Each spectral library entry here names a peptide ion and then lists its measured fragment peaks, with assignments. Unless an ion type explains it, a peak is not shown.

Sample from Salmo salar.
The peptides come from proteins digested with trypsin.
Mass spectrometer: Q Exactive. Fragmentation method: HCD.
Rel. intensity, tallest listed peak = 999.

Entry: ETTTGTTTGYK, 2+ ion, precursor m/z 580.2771
727.362;999 = y7+
203.103;517 = a2+
828.410;470 = y8+
670.340;389 = y6+
213.087;370 = b2-H2O+
929.458;369 = y9+
147.113;365 = y1+
130.087;364 = y1-NH3+
367.201;279 = y3+
569.294;271 = y5+
468.247;245 = y4+
129.102;219 = y1-H2O+
136.076;198 = imm. Y
231.097;167 = b2+
709.349;162 = y7-H2O+
102.056;149 = a1+
314.135;141 = b3-H2O+
310.178;140 = y2+
242.114;125 = TTG-H2O internal
415.183;99 = b4-H2O+
405.702;94 = y8-H2O++
456.227;91 = y9-H2O++
260.124;82 = TTG internal
Match confidence: 0.99

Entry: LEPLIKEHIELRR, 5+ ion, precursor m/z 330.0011
540.817;999 = y8++
222.655;839 = y3++
476.769;811 = y7++
412.248;529 = b7++
175.119;525 = y1+
360.881;405 = y8+++
343.719;373 = y5++
215.138;343 = a2+
398.574;294 = y9+++
597.358;286 = y9++
183.149;282 = PL-CO internal
110.071;263 = imm. H
436.269;245 = y10+++
275.167;200 = y6+++
468.263;173 = y7-H2O++ isotope
243.133;167 = b2+
287.176;152 = y4++
467.763;149 = y7-H2O++
102.055;119 = imm. E
211.144;102 = PL internal
532.304;96 = y8-NH3++
112.087;87 = imm. R-NH3
249.098;78 = EH-H2O internal
444.301;60 = y3+
468.620;57 = y11+++
214.142;57 = y3-NH3++
403.734;46 = b7-NH3++
508.286;46 = IKEH internal
157.108;45 = y1-H2O+
278.169;44 = y4-H2O++
267.108;43 = EH internal
380.189;43 = EHI internal
573.343;43 = y4+
Match confidence: 0.99

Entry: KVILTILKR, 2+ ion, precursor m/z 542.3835
175.120;999 = y1+
856.601;904 = y7+
743.516;510 = y6+
630.426;391 = y5+
211.144;380 = b2-NH3+
955.659;285 = y8+
158.092;192 = y1-NH3+
529.383;159 = y4+
303.213;110 = y2+
101.108;105 = a1+
Match confidence: 0.99

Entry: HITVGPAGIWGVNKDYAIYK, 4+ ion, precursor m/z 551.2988
508.288;999 = b5+
159.091;731 = imm. W
310.176;550 = y2+
129.102;454 = y1-H2O+
678.853;434 = y11++
110.072;397 = imm. H
136.075;360 = imm. Y
251.150;358 = b2+
147.113;315 = y1+
733.401;293 = b8+
585.813;269 = y10++
223.155;233 = a2+
303.173;220 = b6++
130.086;204 = y1-NH3+
352.198;199 = b3+
670.337;167 = y11-NH3++
1014.519;163 = y8+
338.693;161 = b7++
226.119;158 = GPA internal
141.102;152 = PA-CO internal
764.397;142 = b15-H2O++
244.107;141 = WG internal
799.413;131 = y14++
367.202;126 = b8++
1170.604;112 = y10+
772.385;98 = y6+
763.904;96 = y13++
155.082;84 = GP internal
735.385;81 = y12++
169.097;75 = PA internal
846.481;74 = b9+
480.294;72 = a5+
127.087;71 = GP-CO internal
451.266;71 = b4+
423.265;71 = y3+
657.360;71 = y5+
900.481;69 = y7+
201.122;66 = TV internal
414.216;63 = GIWG internal
490.278;60 = b5-H2O+
494.297;59 = y4+
243.145;59 = NK internal
507.767;57 = y8++
433.257;56 = b4-H2O+
Match confidence: 0.99